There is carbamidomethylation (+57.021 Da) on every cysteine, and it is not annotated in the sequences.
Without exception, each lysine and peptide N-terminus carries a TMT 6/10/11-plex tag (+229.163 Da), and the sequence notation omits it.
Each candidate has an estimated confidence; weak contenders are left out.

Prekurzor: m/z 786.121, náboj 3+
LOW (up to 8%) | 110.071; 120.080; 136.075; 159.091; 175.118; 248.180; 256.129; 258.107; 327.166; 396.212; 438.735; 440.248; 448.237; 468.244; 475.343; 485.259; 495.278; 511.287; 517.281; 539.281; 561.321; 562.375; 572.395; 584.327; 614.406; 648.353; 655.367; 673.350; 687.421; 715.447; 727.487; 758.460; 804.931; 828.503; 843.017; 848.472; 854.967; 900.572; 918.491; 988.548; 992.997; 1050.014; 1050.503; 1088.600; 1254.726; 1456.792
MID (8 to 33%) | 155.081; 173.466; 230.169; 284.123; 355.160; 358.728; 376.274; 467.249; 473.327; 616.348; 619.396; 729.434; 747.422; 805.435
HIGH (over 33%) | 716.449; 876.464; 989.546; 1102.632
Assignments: 376.274 y1 +K, 475.343 y2 +V, 562.375 y3 +S, 619.396 y4 +G, 716.449 y5 +P, 358.728 y5^2, 900.572 y7 +IA, 1254.726 y11, 448.237 b1 +W(+31.99), 561.321 b2 +L, 648.353 b3 +S, 747.422 b4 +V, 876.464 b5 +E, 989.546 b6 +I, 1102.632 b7 +L, 1456.792 b11, 848.472 a5, 155.081 int(PG), 258.107 int(GEA), 284.123 int(PGE), 355.160 int(PGEA), 468.244 int(PGEAI), 539.281 int(PGEAIA), 159.091 W immonium, 230.169 tag ion
Likeliest peptide: W(+31.99)LSVEILPGEAIAPGSVK (very likely, 90%)
PTMs: dioxidation on W1 | Molecular formula: C103[13C]8H180N22[15N]2O31 | Theoretical neutral mass: 2355.3455 Da | Share of listed intensity explained: 66% | Bond coverage: 13 of 17 | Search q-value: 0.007 | Protein: Mitochondrial protein import protein mas5-like protein (CTHT_0067190, G0SGQ5) | Location: 300-317 | Measured neutral mass: 2355.341 Da | Order taken from the database: P8-A11, I12-A13

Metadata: Species: Thermochaetoides thermophila. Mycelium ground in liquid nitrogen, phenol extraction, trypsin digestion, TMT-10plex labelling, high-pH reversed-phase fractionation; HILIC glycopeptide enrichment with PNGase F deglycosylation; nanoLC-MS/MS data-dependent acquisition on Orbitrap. Experimental condition: strain: CGMCC 3.17990; material: mycelium; medium: CCM medium; time: 3 days growth; temperature: 30, 50 and 55 °C mixed in one TMT set; fraction: 10. The enzyme used for digestion was trypsin. Instrument and fragmentation method: Q Exactive Plus, HCD.